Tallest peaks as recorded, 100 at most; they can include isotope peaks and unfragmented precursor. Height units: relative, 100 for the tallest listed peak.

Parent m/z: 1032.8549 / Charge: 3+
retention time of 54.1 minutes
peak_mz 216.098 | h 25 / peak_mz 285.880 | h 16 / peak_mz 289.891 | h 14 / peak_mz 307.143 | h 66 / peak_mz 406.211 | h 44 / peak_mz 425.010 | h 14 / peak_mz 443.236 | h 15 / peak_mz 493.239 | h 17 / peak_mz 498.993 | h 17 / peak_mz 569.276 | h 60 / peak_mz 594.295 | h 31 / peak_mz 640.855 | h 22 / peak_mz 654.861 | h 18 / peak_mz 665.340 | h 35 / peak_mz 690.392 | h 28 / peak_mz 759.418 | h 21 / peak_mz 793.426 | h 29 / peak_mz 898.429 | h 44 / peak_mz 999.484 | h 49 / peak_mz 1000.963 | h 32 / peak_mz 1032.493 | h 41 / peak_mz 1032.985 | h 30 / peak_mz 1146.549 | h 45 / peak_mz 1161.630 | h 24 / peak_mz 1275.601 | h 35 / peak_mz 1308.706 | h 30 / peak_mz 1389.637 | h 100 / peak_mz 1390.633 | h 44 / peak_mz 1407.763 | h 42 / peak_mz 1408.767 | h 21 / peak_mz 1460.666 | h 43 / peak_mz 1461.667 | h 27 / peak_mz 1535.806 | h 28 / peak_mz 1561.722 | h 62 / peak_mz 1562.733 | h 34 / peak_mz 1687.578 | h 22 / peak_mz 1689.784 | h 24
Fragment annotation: 1389.637: y11 | 307.143: y2 | 1561.722: y13 | 569.276: y4 | 999.484: y8 | 1146.549: y9 | 1390.633: y11 isotope | 898.429: y7 | 406.211: y3 | 1460.666: y12 | 1407.763: b14 | 665.340: b7 | 1275.601: y10 | 1562.733: y13 isotope | 594.295: b6 | 1308.706: b13 | 793.426: b8 | 1535.806: b15 | 1461.667: y12 isotope | 216.098: b2 | 1689.784: y14 | 1161.630: b12 | 759.418: b15-H2O(2+) | 1408.767: b14 isotope | 654.861: b13(2+)
Possible identities:
- NTAGLHAKPASLFVQTANEFTSEIYVC[Carbamidomethyl]K 0.99
Modifications: carbamidomethylation on C27
Molecular formula: C138H214N36O43S
Theoretical neutral mass: 3095.5386 Da
Bonds covered: 17 of 27
Protein match: Phosphocarrier, HPr family (HMP0721_0942, E6MG09)
Position in protein: 10-37
Taxon: Pseudoramibacter alactolyticus

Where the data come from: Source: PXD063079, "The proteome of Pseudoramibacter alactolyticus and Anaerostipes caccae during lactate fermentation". Species in the dataset: Anaerostipes caccae and Pseudoramibacter alactolyticus. Sample details: material: cells; time: mid-exponential phase. The digesting enzyme was trypsin. Instrument: Q Exactive, HCD.